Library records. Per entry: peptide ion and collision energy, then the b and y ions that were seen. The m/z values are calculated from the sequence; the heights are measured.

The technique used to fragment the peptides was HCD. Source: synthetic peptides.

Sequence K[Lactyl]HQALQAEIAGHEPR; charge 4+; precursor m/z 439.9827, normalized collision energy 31
175.119   16 <y1>; 233.624   3 <b3 2+>; 269.143   3 <b4 2+>; 269.640   4 <y4 2+>
272.172   20 <y2>; 298.151   6 <y5 2+>; 325.685   2 <b5 2+>; 333.670   10 <y6 2+>
338.182   8 <b2>; 388.212   1 <b10 3+>; 389.714   1 <b6 2+>; 390.212   6 <y7 2+>
401.214   4 <y3>; 431.230   2 <y12 3+>; 454.733   1 <y8 2+>; 466.241   5 <b3>
490.251   14 <y9 2+>; 537.278   26 <b4>; 538.273   7 <y4>; 595.295   17 <y5>
610.325   100 <b11 2+>; 610.823   1 <y11 2+>; 650.362   7 <b5>; 666.332   11 <y6>
710.371   1 <y13 2+>; 743.376   1 <b13 2+>; 778.421   1 <b6>; 779.416   5 <y7>
849.458   1 <b7>; 908.458   1 <y8>; 978.500   1 <b8>

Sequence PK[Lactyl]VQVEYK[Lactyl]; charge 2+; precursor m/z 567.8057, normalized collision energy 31
298.176   100 <b2>; 377.211   9 <b6 2+>; 397.245   37 <b3>; 419.221   3 <y6 2+>
511.240   35 <y3>; 525.303   29 <b4>; 610.308   15 <y4>; 624.372   41 <b5>
738.367   20 <y5>; 837.435   59 <y6>; 916.477   6 <b7>; 1037.551   37 <y7>

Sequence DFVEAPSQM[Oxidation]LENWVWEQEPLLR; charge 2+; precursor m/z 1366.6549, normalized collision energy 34
175.119   41 <y1>; 263.103   48 <b2>; 288.203   8 <y2>; 362.171   29 <b3>
491.214   15 <b4>; 498.340   76 <y4>; 627.382   23 <y5>; 755.441   34 <y6>
884.484   39 <y7>; 1070.563   100 <y8>; 1169.631   37 <y9>; 1355.711   37 <y10>
1469.754   28 <y11>; 1598.796   25 <y12>; 1711.880   12 <y13>

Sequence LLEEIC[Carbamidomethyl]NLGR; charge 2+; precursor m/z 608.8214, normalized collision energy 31
175.119   100 <y1>; 227.175   28 <b2>; 232.140   30 <y2>; 310.153   4 <y5 2+>
345.224   5 <y3>; 356.218   12 <b3>; 431.216   1 <y7 2+>; 459.267   14 <y4>
485.261   9 <b4>; 495.737   4 <y8 2+>; 619.298   28 <y5>; 732.382   29 <y6>
861.425   15 <y7>; 985.502   3 <b8>; 990.467   34 <y8>; 1103.551   17 <y9>

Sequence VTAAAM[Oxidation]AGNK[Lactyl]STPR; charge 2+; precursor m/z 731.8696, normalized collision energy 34
175.119   9 <y1>; 201.123   15 <b2>; 272.160   14 <b3>; 272.172   30 <y2>
343.198   16 <b4>; 373.219   16 <y3>; 414.235   7 <b5>; 460.251   21 <y4>
525.256   7 <y9 2+>; 560.774   6 <y10 2+>; 561.270   6 <b6>; 660.367   15 <y5>
774.410   15 <y6>; 831.432   82 <y7>; 902.469   100 <y8>; 1049.504   51 <y9>
1120.542   42 <y10>; 1191.567   23 <b12>; 1191.579   23 <y11>; 1262.616   14 <y12>

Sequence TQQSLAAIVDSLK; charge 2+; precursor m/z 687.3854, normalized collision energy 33
147.113   30 <y1>; 260.197   7 <y2>; 358.172   6 <b3>; 445.204   54 <b4>
561.324   100 <y5>; 674.408   22 <y6>; 700.362   8 <b7>; 929.567   37 <y9>